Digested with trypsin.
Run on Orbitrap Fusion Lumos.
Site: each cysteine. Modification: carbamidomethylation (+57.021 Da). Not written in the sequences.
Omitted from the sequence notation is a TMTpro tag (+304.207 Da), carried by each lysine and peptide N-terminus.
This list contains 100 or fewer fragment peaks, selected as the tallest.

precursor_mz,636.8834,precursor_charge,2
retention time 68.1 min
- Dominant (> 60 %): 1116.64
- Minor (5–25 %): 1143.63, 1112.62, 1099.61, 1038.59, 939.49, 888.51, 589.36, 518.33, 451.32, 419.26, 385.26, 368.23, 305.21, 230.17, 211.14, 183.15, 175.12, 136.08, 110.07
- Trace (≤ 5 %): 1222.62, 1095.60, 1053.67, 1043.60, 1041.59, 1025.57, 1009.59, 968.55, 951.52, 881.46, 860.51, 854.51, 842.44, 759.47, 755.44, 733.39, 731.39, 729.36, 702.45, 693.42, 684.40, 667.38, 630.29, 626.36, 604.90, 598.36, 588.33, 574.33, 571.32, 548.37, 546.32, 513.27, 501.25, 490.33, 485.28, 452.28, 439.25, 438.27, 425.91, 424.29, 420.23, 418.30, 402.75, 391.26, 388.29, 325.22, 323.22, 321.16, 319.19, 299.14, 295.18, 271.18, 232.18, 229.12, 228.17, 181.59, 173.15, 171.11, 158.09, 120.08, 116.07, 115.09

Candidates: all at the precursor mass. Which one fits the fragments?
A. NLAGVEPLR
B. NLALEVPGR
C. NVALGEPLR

Option C: NVALGEPLR. Matching b and y ions: 6 for A, 3 for B and 12 for C.

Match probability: 99%
Fragment annotation:
ion	m/z
y1+	175.12
y3+	385.26
y5+	571.32
y6+	684.40
y7+	755.44
y8+	854.51
b1+	419.26
b2+	518.33
b3+	589.36
b4+	702.45
b5+	759.47
b6+	888.51
y1-NH3+	158.09
y2-NH3+	271.18
y3-NH3+	368.23
y6-NH3+	667.38
a1+	391.26
a2+	490.33
a6+	860.51
whole tag	305.21
Another precursor seems to contribute: TRLEAYHTQTTPLVEYYR [z=4] - y3+ 501.25, y4+ 630.29, y5+ 729.36, y6+ 842.44, y7+ 939.49, b6+ 1038.59